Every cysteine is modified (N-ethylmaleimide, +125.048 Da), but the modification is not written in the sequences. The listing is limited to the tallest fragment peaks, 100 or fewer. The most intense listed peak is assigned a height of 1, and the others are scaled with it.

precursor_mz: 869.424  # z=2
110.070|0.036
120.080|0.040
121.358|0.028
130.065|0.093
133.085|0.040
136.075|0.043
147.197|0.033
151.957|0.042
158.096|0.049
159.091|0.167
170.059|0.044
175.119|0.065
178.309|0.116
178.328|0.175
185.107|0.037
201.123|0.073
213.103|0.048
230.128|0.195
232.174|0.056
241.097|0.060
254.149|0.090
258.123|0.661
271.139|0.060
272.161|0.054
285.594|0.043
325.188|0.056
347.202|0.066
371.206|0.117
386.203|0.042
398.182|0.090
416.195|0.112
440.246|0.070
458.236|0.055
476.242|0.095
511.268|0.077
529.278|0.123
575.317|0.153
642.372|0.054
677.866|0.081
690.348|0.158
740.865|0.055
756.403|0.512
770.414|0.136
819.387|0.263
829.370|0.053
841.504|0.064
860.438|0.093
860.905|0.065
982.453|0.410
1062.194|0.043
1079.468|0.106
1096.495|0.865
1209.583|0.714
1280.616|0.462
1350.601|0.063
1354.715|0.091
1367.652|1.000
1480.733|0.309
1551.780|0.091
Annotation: y1 at 175.119, y3 at 347.202, y4 at 476.242, y5 at 575.317, y6 at 690.348, y7 at 819.387, y8 at 982.453, y9 at 1096.495, y10 at 1209.583, y11 at 1280.616, y12 at 1367.652, y13 at 1480.733, y13 2+ at 740.865, y14 at 1551.780, b2 at 258.123, b3 at 371.206, b4 at 458.236, b5 at 529.278, b6 at 642.372, b7 at 756.403, y9-NH3 at 1079.468, y12-NH3 at 1350.601, b5-H2O at 511.268, a2 at 230.128, precursor-NH3 2+ at 860.905, internal IS at 201.123, internal AIS-H2O at 254.149, internal AIS at 272.161, internal SALN at 386.203, Imm-Y at 136.075, Imm-W at 159.091
What it could be:
* WAISALNYEDVETAR, 99%
Chemical formula: C77H116N20O26 | Intensity explained: 79% | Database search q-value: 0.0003 | Observed mass: 1736.833 Da | Order taken from the database: T13-A14

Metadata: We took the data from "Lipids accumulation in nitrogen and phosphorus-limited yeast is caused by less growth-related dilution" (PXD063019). The study covers Yarrowia lipolytica and Rhodotorula toruloides. Recorded for this sample: strain: IFO0880; material: cells; method: label-free data-dependent acquisition, Orbitrap Fusion Lumos. The protease used was trypsin. Fragmentation type: HCD.